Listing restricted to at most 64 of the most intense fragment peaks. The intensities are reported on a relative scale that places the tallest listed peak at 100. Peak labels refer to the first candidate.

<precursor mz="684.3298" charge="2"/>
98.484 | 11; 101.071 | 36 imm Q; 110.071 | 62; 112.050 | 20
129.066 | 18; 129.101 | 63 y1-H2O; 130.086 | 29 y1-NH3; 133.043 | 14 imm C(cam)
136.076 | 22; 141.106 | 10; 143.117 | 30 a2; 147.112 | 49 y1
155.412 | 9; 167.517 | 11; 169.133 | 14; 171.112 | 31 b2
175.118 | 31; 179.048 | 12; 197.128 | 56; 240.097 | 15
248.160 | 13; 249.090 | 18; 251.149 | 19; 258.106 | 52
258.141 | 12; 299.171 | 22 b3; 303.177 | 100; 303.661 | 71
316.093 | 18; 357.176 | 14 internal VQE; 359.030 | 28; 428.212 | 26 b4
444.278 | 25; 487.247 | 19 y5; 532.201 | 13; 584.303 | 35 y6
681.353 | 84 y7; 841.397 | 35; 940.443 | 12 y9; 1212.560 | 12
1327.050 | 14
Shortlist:
1. AVQEVC[Carbamidomethyl]PPPAGDK (prob. 90%)
Modifications: carbamidomethylation on C6
Formula: C58H94N16O20S
Calculated monoisotopic mass: 1366.6551 Da
Mass error: -7.3 ppm
Protein: ATP-dependent DNA helicase DDX31 (DDX31, Q9H8H2)
Position in protein: 459-471
Observed mass: 1366.645 Da

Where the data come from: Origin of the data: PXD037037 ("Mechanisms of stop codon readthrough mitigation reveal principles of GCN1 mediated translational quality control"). Species in the dataset: Caenorhabditis elegans and Homo sapiens. Enzymatic digestion was performed using trypsin. Acquired on Q Exactive HF with HCD.